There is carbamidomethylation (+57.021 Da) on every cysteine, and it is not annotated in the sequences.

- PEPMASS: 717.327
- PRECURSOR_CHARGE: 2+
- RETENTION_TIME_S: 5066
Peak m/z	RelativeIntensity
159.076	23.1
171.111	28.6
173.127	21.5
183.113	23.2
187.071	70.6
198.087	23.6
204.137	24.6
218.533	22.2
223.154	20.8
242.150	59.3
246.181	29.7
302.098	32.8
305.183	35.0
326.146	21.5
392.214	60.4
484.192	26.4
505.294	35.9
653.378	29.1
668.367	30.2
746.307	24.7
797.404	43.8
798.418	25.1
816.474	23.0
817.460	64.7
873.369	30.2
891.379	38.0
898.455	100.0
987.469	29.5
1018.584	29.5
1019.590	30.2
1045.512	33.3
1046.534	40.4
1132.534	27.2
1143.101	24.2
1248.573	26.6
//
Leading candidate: ADDSFTEYLSTGK, 99%
Modifications: none | Elemental formula: C62H92N14O25 | Calculated mass: 1432.6358 Da | Share of listed intensity explained: 43% | From protein: Cytochrome P450 (RvY_19256-1, A0A1D1W8S6) | Position in protein: 245-257 | Neutral mass: 1432.639 Da | Residues the ladder does not order: A1-D2, G12-K13
Annotation:
y2: 204.14
y3: 305.18
y4: 392.21
y5: 505.29
y6: 668.37
y7: 797.40
y8: 898.46
y9: 1045.51
y10: 1132.53
b2: 187.07
b3: 302.10
a2: 159.08

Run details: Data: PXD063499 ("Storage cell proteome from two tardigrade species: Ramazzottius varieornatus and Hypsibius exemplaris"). Species listed for the study: Ramazzottius varieornatus and Hypsibius exemplaris. Recorded for this sample: material: storage cells; treatment: starved 48 h. The digesting enzyme was trypsin. How were the spectra acquired? On Orbitrap Exploris 480, using HCD.